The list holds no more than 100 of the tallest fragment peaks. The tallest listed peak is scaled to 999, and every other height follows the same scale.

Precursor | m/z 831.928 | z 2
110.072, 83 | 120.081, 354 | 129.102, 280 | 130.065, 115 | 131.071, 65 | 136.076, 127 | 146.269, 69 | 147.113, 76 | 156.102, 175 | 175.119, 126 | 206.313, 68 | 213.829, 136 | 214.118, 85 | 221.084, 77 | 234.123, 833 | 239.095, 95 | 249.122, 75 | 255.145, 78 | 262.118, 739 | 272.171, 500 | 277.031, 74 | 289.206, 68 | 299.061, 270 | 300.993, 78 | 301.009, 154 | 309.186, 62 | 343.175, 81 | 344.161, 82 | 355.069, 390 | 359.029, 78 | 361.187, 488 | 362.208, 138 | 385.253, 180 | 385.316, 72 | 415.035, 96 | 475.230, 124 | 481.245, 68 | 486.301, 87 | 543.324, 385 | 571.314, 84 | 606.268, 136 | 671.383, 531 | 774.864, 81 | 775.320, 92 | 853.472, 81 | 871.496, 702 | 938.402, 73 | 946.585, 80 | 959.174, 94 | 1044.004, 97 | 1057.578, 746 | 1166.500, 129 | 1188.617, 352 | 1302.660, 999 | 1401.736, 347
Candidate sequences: {"NFVNMWK[+72.0211]QGTLPR": "90%"}
Modified residues: lactylation on K7
Molecular formula: C75H115N21O20S
Share of listed intensity explained: 68%
Measured neutral mass: 1661.841 Da
Residues the ladder does not order: N1-F2
Annotation: 175.119: y1 | 272.171: y2 | 385.253: y3 | 486.301: y4 | 543.324: y5 | 671.383: y6 | 871.496: y7 | 1057.578: y8 | 1188.617: y9 | 1302.660: y10 | 1401.736: y11 | 262.118: b2 | 361.187: b3 | 475.230: b4 | 606.268: b5 | 255.145: y2-NH3 | 343.175: b3-H2O | 344.161: b3-NH3 | 775.320: b6-NH3 | 234.123: a2 | 214.118: VN internal | 120.081: Imm-F

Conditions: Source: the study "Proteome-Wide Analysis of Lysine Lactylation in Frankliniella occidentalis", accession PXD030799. The sample material stems from Frankliniella sp. BIOUG14947-G11. Survey of lysine lactylation across the proteome of the western flower thrips, a vector of plant viruses. Whole thrips proteins were digested and lactylated peptides were enriched with an anti-lactyllysine antibody; there are no experimental groups. Recorded for this sample: material: whole insect; extract: anti-lactyllysine immunoaffinity enrichment. Digestion of the proteins employed trypsin. Acquisition: HCD on Q Exactive HF.